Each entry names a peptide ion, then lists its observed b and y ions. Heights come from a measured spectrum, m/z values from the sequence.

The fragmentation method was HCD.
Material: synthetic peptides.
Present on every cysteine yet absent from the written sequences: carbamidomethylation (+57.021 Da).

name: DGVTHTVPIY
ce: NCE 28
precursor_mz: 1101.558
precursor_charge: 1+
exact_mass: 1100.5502
ms2:
  272.1241: 1  # b_3+
  295.1652: 1  # y_2+
  373.1718: 1  # b_4+
  392.2180: 5  # y_3+
  491.2864: 3  # y_4+
  510.2307: 18  # b_5+
  592.3341: 1  # y_5+
  611.2784: 59  # b_6+
  710.3468: 100  # b_7+
  729.3930: 5  # y_6+
  807.3995: 3  # b_8+
  830.4407: 2  # y_7+
  920.4836: 10  # b_9+
  929.5091: 1  # y_8+
  986.5306: 2  # y_9+

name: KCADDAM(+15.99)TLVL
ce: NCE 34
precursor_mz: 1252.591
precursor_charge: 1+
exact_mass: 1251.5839
ms2:
  289.1329: 17  # b_2+
  360.1700: 24  # b_3+
  475.1969: 72  # b_4+
  590.2239: 100  # b_5+
  661.2610: 71  # b_6+
  808.2964: 38  # b_7+
  909.3441: 42  # b_8+
  1022.4282: 72  # b_9+
  1121.4966: 59  # b_10+

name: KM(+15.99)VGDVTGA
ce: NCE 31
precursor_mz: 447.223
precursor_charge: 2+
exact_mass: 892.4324
ms2:
  147.0764: 100  # y_2+
  248.1241: 24  # y_3+
  276.1376: 8  # b_2+
  374.1889: 4  # b_7++
  547.2545: 61  # b_5+
  646.3229: 37  # b_6+
  747.3705: 13  # b_7+

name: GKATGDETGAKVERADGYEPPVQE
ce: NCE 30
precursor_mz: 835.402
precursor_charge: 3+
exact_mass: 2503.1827
ms2:
  148.0604: 12  # y_1+
  186.1237: 26  # b_2+
  257.1608: 10  # b_3+
  276.1190: 60  # y_2+
  358.2085: 6  # b_4+
  375.1874: 2  # y_3+
  415.2299: 2  # b_5+
  472.2402: 16  # y_4+
  508.7540: 1  # b_11++
  530.2569: 8  # b_6+
  558.2882: 1  # b_12++
  569.2930: 100  # y_5+
  622.8095: 1  # b_13++
  659.2995: 4  # b_7+
  698.3356: 1  # y_6+
  700.8600: 1  # b_14++
  736.3786: 2  # b_15++
  760.3472: 2  # b_8+
  793.8921: 10  # b_16++
  817.3687: 1  # b_9+
  822.4028: 2  # b_17++
  844.4179: 1  # y_15++
  872.9286: 1  # y_16++
  888.4058: 3  # b_10+
  903.9345: 12  # b_18++
  918.4203: 1  # y_8+
  923.4525: 1  # y_17++
  968.4557: 92  # b_19++
  987.9738: 1  # y_18++
  1016.5007: 2  # b_11+
  1016.9822: 16  # b_20++
  1065.5085: 8  # b_21++
  1073.9980: 1  # y_20++
  1115.0427: 42  # b_22++
  1115.5691: 54  # b_12+
  1124.5219: 2  # y_21++
  1160.0404: 3  # y_22++
  1179.0720: 3  # b_23++
  1244.6117: 1  # b_13+
  1389.6281: 1  # y_12+
  1935.9043: 1  # b_19+

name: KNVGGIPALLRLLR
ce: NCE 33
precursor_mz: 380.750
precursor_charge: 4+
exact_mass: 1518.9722
ms2:
  175.1190: 16  # y_1+
  243.1452: 2  # b_2+
  288.2030: 3  # y_2+
  317.8869: 24  # y_8+++
  335.7398: 1  # y_5++
  342.2136: 2  # b_3+
  392.2818: 16  # y_6++
  399.2350: 1  # b_4+
  401.2871: 3  # y_3+
  427.8004: 47  # y_7++
  456.2565: 32  # b_5+
  476.3268: 100  # y_8++
  569.3406: 4  # b_6+